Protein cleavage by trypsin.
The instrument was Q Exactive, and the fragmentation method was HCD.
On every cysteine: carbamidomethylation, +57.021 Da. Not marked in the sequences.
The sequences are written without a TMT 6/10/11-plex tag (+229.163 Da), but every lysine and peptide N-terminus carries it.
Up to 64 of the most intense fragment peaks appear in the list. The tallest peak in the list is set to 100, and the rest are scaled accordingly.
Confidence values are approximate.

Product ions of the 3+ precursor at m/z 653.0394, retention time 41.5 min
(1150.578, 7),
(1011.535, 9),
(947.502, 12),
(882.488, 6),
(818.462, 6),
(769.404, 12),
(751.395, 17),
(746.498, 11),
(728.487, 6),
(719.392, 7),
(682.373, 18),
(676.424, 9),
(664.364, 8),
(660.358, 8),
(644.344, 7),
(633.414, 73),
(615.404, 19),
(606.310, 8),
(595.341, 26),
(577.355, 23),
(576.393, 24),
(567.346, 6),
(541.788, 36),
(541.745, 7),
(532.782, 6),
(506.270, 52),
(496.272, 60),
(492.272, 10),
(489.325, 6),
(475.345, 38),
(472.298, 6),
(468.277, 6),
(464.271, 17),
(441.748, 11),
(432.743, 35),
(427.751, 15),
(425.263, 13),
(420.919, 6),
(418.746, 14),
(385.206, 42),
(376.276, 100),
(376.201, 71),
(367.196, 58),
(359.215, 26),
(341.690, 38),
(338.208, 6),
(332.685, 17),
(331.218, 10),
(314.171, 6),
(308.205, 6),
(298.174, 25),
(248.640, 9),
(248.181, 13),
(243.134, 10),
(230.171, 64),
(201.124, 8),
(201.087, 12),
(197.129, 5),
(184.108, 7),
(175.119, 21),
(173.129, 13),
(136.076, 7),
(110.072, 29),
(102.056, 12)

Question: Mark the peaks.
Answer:
y1+ +K: 376.276
y2+ +V: 475.345
y3+ +T: 576.393
y4+ +G: 633.414
y5+ +L: 746.498
b1+ +E: 359.215
b2+ +H: 496.272
b2++: 248.640
b3+ +V: 595.341
b3++: 298.174
b4+ +S: 682.373
b4++: 341.690
b5+ +S: 769.404
b5++: 385.206
b6+ +L: 882.488
b6++: 441.748
b7+ +E: 1011.535
b7++: 506.270
b8++ +A: 541.788
b9++ +E: 606.310
y4-H2O+: 615.404
y4-H2O++: 308.205
y5-H2O+: 728.487
b4-H2O+: 664.364
b4-H2O++: 332.685
b5-H2O+: 751.395
b5-H2O++: 376.201
b6-H2O++: 432.743
b8-H2O++: 532.782
a1+: 331.218
a2+: 468.277
a3+: 567.346
SL-CO internal: 173.129
EA internal: 201.087
SL internal: 201.124
LE internal: 243.134
LEA internal: 314.171
immonium E: 102.056
immonium H: 110.072
intact tag: 230.171

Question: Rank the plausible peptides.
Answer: EHVSSLEAELGTVK - 99%

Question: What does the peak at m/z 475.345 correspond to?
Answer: The ion observed at m/z 475.345 is y2+. It represents the last 2 residues (VK), charge 1+.

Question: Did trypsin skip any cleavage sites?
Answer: None present.

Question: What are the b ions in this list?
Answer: b1, b2, b3, b4, b5, b6, b7, b8 and b9.

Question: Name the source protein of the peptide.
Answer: Golgin subfamily A member 4 (Golga4, Q91VW5), residues 1607 to 1620.